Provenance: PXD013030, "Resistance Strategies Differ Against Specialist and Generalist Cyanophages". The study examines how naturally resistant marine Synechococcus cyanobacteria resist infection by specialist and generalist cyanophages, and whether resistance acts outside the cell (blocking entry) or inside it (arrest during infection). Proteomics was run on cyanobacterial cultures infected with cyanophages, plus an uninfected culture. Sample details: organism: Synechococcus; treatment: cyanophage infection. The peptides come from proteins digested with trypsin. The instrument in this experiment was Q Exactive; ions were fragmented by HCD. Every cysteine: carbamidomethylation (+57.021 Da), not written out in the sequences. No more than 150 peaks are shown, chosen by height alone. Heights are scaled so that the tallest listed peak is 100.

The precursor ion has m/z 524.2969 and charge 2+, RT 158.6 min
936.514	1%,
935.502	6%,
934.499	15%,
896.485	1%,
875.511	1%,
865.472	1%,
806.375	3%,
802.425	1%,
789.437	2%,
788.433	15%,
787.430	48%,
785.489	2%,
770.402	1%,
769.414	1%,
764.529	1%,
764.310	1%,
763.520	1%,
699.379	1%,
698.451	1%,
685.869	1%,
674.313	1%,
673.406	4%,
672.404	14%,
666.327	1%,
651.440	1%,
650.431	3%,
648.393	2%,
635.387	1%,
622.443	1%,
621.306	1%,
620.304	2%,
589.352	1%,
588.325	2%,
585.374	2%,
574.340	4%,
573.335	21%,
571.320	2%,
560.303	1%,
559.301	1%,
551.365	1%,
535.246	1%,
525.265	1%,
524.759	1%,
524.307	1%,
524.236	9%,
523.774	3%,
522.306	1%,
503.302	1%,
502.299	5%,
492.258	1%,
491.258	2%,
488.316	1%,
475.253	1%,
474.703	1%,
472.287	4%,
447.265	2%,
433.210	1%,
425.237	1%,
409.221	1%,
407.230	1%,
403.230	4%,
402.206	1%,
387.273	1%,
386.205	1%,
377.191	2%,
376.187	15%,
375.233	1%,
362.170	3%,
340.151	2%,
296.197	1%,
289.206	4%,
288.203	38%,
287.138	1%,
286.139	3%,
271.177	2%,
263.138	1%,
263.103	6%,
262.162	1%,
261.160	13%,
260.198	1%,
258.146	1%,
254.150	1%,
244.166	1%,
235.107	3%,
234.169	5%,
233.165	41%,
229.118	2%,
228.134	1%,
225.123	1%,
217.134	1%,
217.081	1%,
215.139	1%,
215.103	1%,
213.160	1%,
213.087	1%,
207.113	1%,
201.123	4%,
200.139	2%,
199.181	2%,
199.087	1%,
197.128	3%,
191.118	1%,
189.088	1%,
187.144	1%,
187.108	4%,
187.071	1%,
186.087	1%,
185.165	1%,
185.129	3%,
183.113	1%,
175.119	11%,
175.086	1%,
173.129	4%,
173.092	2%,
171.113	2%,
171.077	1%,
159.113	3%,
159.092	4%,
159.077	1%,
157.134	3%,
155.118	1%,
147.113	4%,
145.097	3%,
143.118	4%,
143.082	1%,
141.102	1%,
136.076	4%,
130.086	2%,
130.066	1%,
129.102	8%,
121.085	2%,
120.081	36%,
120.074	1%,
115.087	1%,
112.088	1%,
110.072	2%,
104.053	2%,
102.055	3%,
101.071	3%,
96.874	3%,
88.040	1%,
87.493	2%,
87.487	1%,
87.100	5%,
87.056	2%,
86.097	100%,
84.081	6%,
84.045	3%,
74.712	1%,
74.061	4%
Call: IFDVAVDIR - 99%
Elemental formula: C48H78N12O14
Bond coverage: 8 of 8
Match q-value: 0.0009
Ion assignments: 86.097 imm. L/I | 87.100 imm. L/I+i | 88.040 imm. D | 112.088 imm. R-NH3 | 120.081 imm. F | 121.085 imm. F+i | 143.118 internal VA-CO | 171.113 internal VA | 175.119 y1 | 187.108 internal DV-CO | 201.123 internal DI-CO | 215.103 internal DV | 229.118 internal DI | 233.165 a2 | 234.169 a2+i | 235.107 internal FD-CO | 261.160 b2 | 262.162 b2+i | 263.103 internal FD | 271.177 y2-NH3 | 286.139 internal DVA | 288.203 y2 | 289.206 y2+i | 362.170 internal FDV | 376.187 b3 | 377.191 b3+i | 386.205 y3-NH3 | 403.230 y3 | 433.210 internal FDVA | 475.253 b4 | 502.299 y4 | 503.302 y4+i | 573.335 y5 | 574.340 y5+i | 672.404 y6 | 673.406 y6+i | 769.414 y7-H2O | 770.402 y7-NH3 | 787.430 y7 | 788.433 y7+i | 789.437 y7+2i | 934.499 y8 | 935.502 y8+i